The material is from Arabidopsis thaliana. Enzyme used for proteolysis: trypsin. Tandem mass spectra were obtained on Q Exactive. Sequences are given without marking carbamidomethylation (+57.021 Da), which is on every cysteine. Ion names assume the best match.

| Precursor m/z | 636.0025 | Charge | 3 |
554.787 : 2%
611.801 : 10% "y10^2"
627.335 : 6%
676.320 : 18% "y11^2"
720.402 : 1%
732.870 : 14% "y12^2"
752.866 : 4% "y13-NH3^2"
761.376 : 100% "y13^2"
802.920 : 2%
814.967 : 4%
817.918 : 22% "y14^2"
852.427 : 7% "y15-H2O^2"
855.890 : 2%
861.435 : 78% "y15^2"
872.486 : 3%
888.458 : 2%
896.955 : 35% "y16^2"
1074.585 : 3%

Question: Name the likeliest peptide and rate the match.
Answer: LASIGLENTEANRQAYR
ID confidence: almost certain, 99%